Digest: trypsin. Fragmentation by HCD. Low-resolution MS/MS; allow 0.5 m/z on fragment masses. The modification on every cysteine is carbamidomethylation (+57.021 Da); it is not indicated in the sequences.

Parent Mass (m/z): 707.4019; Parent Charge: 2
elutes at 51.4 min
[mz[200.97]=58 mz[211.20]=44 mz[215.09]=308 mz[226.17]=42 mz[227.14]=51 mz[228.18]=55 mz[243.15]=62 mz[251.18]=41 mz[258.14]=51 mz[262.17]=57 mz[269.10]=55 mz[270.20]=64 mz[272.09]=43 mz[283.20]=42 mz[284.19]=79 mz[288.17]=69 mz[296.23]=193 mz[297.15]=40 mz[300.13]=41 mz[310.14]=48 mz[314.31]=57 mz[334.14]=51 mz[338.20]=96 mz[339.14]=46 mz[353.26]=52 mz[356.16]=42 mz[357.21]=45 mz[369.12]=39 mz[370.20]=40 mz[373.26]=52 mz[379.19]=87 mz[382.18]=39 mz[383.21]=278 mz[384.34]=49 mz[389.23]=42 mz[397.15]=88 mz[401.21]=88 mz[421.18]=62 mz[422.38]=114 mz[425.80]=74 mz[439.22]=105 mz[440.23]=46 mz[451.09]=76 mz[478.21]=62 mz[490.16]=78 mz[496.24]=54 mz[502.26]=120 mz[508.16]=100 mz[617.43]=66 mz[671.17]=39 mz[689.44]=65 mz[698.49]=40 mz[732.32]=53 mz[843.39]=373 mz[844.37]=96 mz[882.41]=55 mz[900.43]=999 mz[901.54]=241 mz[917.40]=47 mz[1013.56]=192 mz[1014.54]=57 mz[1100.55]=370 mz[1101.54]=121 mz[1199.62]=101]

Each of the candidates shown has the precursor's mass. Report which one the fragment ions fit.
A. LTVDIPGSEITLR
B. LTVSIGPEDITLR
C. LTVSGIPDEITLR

(B)
Tally of matched b and y ions: 7 for A, 15 for B and 12 for C.

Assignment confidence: confident
Ion assignments: 215.09 b2, 270.20 y2-H2O, 288.17 y2, 296.23 b3-H2O, 314.31 b3, 373.26 a4, 383.21 b4-H2O, 384.34 b4-H2O 13C, 389.23 y3, 401.21 b4, 422.38 y7^2, 496.24 b5-H2O, 502.26 y4, 617.43 y5, 698.49 prec-H2O^2, 843.39 y7, 844.37 y7 13C, 882.41 y8-H2O, 900.43 y8, 901.54 y8 13C, 1013.56 y9, 1014.54 y9 13C, 1100.55 y10, 1101.54 y10 13C, 1199.62 y11